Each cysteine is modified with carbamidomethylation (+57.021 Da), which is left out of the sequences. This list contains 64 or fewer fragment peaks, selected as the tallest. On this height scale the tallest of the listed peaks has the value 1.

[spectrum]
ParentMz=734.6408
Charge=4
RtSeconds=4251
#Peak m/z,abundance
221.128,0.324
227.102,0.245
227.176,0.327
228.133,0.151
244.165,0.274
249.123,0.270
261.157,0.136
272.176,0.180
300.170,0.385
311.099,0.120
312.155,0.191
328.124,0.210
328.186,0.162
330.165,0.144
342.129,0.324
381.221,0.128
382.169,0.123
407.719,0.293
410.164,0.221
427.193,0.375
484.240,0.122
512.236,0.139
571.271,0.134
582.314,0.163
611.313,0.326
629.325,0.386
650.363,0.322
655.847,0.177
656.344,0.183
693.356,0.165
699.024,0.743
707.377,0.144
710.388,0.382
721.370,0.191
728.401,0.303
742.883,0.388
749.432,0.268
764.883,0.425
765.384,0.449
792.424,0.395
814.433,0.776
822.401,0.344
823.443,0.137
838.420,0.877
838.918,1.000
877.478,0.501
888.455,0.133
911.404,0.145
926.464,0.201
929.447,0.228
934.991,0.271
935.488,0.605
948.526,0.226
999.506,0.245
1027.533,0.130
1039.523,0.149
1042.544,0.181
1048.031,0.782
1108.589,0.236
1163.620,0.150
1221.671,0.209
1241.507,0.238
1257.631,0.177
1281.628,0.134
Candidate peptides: {"LWVETVLPEDGLVNLSQLDPQAHHPK": "firm, 99%"}
PTMs: none; Molecular formula: C133H207N35O40; Calculated mass: 2934.5240 Da; Error: +3.4 ppm; Matched intensity: 48%; Backbone bonds with an ion: 14 of 25; From protein: RAVE complex protein Rav1 C-terminal domain-containing protein (PSYICH_LOCUS7139, A0A9P0CXE4); Position in protein: 284-309; Taxon: Psylliodes chrysocephalus; Precursor neutral mass: 2934.534 Da
Annotation: internal PE at 227.10; internal NL at 228.13; y2 at 244.17; a2 at 272.18; b2 at 300.17; internal VET-18 at 312.16; internal VET at 330.17; internal PED at 342.13; y3 at 381.22; y7(2+) at 407.72; internal PEDGL at 512.24; internal PQAHH at 571.27; b5-18 at 611.31; b5 at 629.33; y19(3+) at 699.02; b6-18 at 710.39; b6 at 728.40; y13(2+) at 742.88; y14(2+) at 792.42; y7 at 814.43; y16(2+) at 877.48; y17-17(2+) at 926.46; y17(2+) at 934.99; y18(2+) at 999.51; y19-17(2+) at 1039.52; y9 at 1042.54; y19(2+) at 1048.03; y11 at 1257.63

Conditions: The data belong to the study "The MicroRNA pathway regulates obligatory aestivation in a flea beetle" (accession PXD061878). The sample comes from Psylliodes chrysocephalus. Recorded for this sample: material: whole body, adult females (pool of 4). enzyme=trypsin. Data were collected with HCD fragmentation on Q Exactive.